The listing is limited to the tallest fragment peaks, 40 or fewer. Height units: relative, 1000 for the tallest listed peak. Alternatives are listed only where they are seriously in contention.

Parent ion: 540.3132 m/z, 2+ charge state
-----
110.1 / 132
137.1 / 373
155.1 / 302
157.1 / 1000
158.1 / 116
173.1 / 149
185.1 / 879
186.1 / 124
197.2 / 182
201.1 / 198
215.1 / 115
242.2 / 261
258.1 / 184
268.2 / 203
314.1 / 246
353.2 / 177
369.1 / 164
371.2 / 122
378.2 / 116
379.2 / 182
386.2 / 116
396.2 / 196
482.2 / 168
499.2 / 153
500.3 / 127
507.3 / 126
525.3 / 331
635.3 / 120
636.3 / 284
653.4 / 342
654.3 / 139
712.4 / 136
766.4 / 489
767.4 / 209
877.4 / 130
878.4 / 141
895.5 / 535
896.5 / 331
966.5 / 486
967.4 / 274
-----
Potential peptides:
1. LAELQEQLK[+8.0142] [very strong]
Elemental formula: C41[13C]6H82N10[15N]2O16 | Calculated mass: 1078.6114 Da | Cleavages seen: 8 of 8 | Observed mass: 1078.612 Da | Order taken from the database: none
Assignments:
mz,ion
137.1,y1-H2O+
155.1,y1+
157.1,a2+
185.1,b2+
268.2,y2+
314.1,b3+
378.2,y3-H2O+
379.2,y3-NH3+
396.2,y3+
507.3,y4-H2O+
525.3,y4+
635.3,y5-H2O+
636.3,y5-NH3+
653.4,y5+
654.3,y5+ iso1
766.4,y6+
767.4,y6+ iso1
877.4,y7-H2O+
878.4,y7-NH3+
895.5,y7+
896.5,y7+ iso1
966.5,y8+
967.4,y8+ iso1

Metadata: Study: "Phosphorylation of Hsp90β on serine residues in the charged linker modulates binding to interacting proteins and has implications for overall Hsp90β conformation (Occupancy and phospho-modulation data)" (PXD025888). Sample from Homo sapiens. MS/MS acquired on Orbitrap Fusion. Fragments were measured at unit resolution, so match them within 0.5 m/z.